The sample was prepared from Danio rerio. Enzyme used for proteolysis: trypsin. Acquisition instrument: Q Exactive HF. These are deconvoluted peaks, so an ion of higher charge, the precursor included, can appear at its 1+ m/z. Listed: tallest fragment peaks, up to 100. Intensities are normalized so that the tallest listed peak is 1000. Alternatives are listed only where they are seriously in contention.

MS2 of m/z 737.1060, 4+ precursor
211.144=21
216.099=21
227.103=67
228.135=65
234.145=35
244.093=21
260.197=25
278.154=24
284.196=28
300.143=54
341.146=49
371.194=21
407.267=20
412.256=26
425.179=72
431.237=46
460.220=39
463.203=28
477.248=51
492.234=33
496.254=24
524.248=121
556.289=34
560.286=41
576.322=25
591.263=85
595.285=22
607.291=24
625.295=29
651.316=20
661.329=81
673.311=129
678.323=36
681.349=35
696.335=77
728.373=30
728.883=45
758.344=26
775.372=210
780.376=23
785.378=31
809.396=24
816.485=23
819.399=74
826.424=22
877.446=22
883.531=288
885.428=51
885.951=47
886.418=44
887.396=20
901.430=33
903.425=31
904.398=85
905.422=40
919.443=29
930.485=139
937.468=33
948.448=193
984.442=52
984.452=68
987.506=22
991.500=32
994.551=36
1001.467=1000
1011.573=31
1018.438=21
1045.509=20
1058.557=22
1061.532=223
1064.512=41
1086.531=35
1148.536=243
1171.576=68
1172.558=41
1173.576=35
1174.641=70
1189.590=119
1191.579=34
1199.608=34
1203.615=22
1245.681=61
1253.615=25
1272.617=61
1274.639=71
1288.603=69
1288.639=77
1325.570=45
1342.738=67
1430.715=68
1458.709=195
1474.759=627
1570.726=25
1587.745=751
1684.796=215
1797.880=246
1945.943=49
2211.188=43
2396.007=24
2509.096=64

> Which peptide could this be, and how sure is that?
DATHVTAPSDHGVGIEPIFPENTENAAR
Confidence: 0.99

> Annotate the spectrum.
ion	m/z
y9	1001.467
b16	1587.745
b18	1797.880
y10	1148.536
b17	1684.796
y7	775.372
b15	1458.709
b14^2	673.311
b5	524.248
y6	661.329
b7	696.335
b4	425.179
b13	1288.603
a15	1430.715
int(EP)	227.103
y9-NH3	984.442
int(PEN)	341.146
y4	431.237
y5	560.286
b7-H2O	678.323
y9-H2O^2	492.234
b16-H2O^2	785.378
b6	625.295
y7-NH3	758.344
a5	496.254
b6-H2O	607.291
int(PI)	211.144
int(NT)	216.099
int(EN)	244.093
y8-NH3	887.396

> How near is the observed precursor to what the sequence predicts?
Using the theoretical m/z of 737.1061, one obtains an error of -0.1 ppm.

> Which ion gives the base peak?
m/z 1001.467 represents y9, namely the last 9 residues (PENTENAAR), charge 1+.

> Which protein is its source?
Tripeptidyl-peptidase 2 (tpp2, R4GDQ0), residues 538 to 565.